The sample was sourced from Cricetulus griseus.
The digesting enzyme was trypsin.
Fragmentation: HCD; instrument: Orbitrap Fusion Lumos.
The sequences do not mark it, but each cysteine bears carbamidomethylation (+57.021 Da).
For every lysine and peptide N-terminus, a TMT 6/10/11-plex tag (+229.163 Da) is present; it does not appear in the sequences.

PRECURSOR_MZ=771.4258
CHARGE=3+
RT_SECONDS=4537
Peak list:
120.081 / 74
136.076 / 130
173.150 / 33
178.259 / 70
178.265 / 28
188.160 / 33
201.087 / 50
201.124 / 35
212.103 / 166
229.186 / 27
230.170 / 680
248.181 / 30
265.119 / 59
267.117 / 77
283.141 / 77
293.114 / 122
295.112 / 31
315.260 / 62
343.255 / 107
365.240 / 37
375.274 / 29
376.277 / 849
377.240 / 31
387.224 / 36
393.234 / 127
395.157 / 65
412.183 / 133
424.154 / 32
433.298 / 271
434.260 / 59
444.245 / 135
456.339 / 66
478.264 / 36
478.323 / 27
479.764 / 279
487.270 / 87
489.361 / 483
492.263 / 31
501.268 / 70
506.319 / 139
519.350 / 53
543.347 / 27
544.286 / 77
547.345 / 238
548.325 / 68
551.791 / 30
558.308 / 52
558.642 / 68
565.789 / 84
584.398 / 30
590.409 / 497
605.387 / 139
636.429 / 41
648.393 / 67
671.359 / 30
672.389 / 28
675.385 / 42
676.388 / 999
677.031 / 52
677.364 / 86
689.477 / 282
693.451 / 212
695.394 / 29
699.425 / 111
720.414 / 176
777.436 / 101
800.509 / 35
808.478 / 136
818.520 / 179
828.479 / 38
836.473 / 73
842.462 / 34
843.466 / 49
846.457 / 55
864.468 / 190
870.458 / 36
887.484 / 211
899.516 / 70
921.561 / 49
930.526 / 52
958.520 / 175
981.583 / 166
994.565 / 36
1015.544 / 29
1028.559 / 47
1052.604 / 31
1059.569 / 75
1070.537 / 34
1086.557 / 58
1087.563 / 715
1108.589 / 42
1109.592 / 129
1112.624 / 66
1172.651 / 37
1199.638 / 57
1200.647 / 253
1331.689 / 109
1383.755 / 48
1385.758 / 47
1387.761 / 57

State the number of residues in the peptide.
16 residues long.

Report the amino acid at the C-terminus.
Lysine, i.e. K.

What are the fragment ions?
376.277 [y1+] | 489.361 [y2+] | 590.409 [y3+] | 689.477 [y4+] | 818.520 [y5+] | 981.583 [y6+] | 1112.624 [y7+] | 377.240 [b1+] | 434.260 [b2+] | 547.345 [b3+] | 676.388 [b4+] | 887.484 [b6+] | 958.520 [b7+] | 1087.563 [b8+] | 1200.647 [b9+] | 1331.689 [b10+] | 800.509 [y5-H2O+] | 870.458 [b6-NH3+] | 1070.537 [b8-NH3+] | 519.350 [a3+] | 648.393 [a4+] | 930.526 [a7+] | 1059.569 [a8+] | 1172.651 [a9+] | 201.087 [internal AE] | 201.124 [internal VT] | 212.103 [internal PN] | 265.119 [internal YE-CO] | 267.117 [internal MY-CO] | 283.141 [internal PNA] | 293.114 [internal YE] | 295.112 [internal MY] | 412.183 [internal EPNA] | 424.154 [internal MYE] | 120.081 [imm F] | 136.076 [imm Y] | 230.170 [intact tag]

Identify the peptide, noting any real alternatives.
FGIEPNAELMYEVTLK (0.99)

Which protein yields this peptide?
peptidylprolyl isomerase (H671_1g3255, A0A061II56), residues 258 to 273; it is shared, with other genes numbering 1.

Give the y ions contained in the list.
y1, y2, y3, y4, y5, y6 and y7.

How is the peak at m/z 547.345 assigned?
The signal at m/z 547.345 is annotated b3+: the first 3 residues (FGI), charge 1+.